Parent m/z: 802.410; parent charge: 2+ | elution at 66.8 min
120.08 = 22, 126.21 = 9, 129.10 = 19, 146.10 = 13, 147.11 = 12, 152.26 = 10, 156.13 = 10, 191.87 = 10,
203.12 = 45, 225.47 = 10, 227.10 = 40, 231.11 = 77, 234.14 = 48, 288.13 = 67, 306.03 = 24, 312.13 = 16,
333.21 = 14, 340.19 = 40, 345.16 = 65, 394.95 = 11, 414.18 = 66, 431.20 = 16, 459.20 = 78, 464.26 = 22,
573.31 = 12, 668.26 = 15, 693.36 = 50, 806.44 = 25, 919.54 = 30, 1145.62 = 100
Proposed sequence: (+26)-FGGGNPELLTQMVSK, 90%
PTMs: an acetaldehyde adduct on the N-terminus; Intensity explained: 83%; Bonds covered: 11 of 14; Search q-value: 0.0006; Protein match: Trifunctional enzyme subunit alpha, mitochondrial (HADHA, P40939); Location: 611-625; Neutral mass: 1602.805 Da
Peaks accounted for:
120.08 = 22 "immonium F", 126.21 = 9 "?", 129.10 = 19 "y1-H2O+", 146.10 = 13 "a1+", 147.11 = 12 "y1+", 152.26 = 10 "?", 156.13 = 10 "?", 191.87 = 10 "?",
203.12 = 45 "a2+", 225.47 = 10 "?", 227.10 = 40 "internal PE", 231.11 = 77 "b2+", 234.14 = 48 "y2+", 288.13 = 67 "b3+", 306.03 = 24 "?", 312.13 = 16 "?",
333.21 = 14 "y3+", 340.19 = 40 "internal PEL", 345.16 = 65 "b4+", 394.95 = 11 "?", 414.18 = 66 "?", 431.20 = 16 "a5+", 459.20 = 78 "b5+", 464.26 = 22 "y4+",
573.31 = 12 "y10++", 668.26 = 15 "b7-NH3+", 693.36 = 50 "y6+", 806.44 = 25 "y7+", 919.54 = 30 "y8+", 1145.62 = 100 "y10+"

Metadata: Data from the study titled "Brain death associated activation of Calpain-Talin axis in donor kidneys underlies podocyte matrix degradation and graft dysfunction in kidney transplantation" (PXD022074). This one is from Homo sapiens. Conditions of this sample: run type: fraction series; material: kidney cortex biopsy, pooled; fraction: gel slice 10. Proteins were subjected to digestion with trypsin. Acquisition was done on Q Exactive HF.